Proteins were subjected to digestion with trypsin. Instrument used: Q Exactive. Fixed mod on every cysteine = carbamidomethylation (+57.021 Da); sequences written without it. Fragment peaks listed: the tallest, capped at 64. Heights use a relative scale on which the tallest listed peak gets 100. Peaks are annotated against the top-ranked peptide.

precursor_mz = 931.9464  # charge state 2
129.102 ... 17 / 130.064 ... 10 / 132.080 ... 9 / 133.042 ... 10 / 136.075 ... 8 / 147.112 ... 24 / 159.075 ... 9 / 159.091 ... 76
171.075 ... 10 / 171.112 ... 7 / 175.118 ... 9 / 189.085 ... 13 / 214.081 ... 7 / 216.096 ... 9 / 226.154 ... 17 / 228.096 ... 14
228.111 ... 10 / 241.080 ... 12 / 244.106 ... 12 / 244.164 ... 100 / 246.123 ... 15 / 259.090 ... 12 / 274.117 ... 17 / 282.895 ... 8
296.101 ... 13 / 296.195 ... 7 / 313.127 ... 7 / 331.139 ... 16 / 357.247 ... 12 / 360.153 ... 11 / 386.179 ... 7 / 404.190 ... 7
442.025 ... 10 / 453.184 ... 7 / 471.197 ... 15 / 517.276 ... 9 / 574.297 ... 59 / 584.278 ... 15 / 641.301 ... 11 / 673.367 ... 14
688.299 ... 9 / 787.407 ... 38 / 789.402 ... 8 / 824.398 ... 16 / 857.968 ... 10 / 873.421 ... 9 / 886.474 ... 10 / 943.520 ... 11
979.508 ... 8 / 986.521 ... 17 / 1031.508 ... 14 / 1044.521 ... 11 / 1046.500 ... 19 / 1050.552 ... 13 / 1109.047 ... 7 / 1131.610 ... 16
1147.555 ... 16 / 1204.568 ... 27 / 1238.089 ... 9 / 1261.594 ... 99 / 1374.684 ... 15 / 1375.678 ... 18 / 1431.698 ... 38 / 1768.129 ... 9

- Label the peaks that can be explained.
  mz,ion
129.102,y1-H2O
133.042,immonium C(cam)
147.112,y1
159.075,b2
159.091,immonium W
171.075,internal TS-H2O
171.112,internal GL
189.085,internal TS
216.096,internal GGT
226.154,y2-H2O
228.096,b3-H2O
244.106,internal WG
244.164,y2
246.123,internal SW-CO
274.117,internal SW
313.127,internal SWG-H2O
331.139,internal SWG
357.247,y3
471.197,b5-H2O
517.276,y4
574.297,y5
584.278,b6-H2O
641.301,b7-H2O
673.367,y6
787.407,y7
886.474,y8
1046.500,y9
1147.555,y10
1204.568,y11
1261.594,y12
1374.684,y13
1375.678,y13 iso1
1431.698,y14

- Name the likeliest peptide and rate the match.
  {"GTSWGLGGTCVNVGCIPK": 0.99}

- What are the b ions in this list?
  b2.

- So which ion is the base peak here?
  The ion observed at m/z 244.164 is y2. It represents the last 2 residues (PK), charge 1+.

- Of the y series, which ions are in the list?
  y1, y2, y3, y4, y5, y6, y7, y8, y9, y10, y11, y12, y13 and y14.

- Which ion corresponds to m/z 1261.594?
  The peak at m/z 1261.594 is y12: the last 12 residues (GGTCVNVGCIPK), charge 1+.